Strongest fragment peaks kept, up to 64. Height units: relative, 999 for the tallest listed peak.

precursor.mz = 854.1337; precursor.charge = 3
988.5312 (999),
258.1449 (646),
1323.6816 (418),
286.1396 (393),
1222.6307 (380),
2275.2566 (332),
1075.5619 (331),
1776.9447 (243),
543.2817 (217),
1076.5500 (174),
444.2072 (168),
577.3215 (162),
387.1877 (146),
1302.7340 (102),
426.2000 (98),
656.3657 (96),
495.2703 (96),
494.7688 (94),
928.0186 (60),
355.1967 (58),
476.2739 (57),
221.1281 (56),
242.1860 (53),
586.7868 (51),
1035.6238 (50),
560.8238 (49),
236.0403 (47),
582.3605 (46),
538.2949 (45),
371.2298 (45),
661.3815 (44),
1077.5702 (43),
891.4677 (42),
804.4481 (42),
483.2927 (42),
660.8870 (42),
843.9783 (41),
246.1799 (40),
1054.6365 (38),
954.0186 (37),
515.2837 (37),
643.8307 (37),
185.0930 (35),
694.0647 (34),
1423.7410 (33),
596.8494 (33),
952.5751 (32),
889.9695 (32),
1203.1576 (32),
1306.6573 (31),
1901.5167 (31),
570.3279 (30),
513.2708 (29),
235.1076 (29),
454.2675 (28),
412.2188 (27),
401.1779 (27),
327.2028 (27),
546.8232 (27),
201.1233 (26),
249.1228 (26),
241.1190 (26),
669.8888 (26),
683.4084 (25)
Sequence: [+57.0215]-VETGVLKPGTVVTFSPSNITTEVK, probability 0.70
Precursor neutral mass: 2559.379 Da
Peaks accounted for: int. SP = 185.09, int. TV = 201.12, int. TF-CO = 221.13, int. FS = 235.11, int. LK = 242.19, y2 = 246.18, int. TF = 249.12, a2 = 258.14, b2 = 286.14, int. PGTV = 355.20, int. TGVL = 371.23, b3 = 387.19, int. PSNI = 412.22, b4-H2O = 426.20, b4 = 444.21, int. PGTVV = 454.27, y4 = 476.27, y9++ = 494.77, y9++ isotope = 495.27, int. PSNIT = 513.27, a5 = 515.28, y10++ = 538.29, b5 = 543.28, b11-H2O++ = 560.82, y5 = 577.32, b6 = 656.37, b13-H2O++ = 660.89, b13-NH3++ = 661.38, b13++ = 669.89, y7 = 804.45, y8 = 891.47, y9 = 988.53, y10 = 1075.56, y11 = 1222.63, y12-NH3 = 1306.66, y12 = 1323.68, y17 = 1776.94, y22 = 2275.26

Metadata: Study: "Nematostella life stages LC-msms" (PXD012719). The material is from Nematostella vectensis. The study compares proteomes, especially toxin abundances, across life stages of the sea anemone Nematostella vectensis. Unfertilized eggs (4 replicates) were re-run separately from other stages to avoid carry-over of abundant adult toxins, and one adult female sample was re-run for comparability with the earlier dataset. Proteins were subjected to digestion with trypsin. The instrument used was Q Exactive. The software merged each recognised isotope cluster into one peak at charge 1.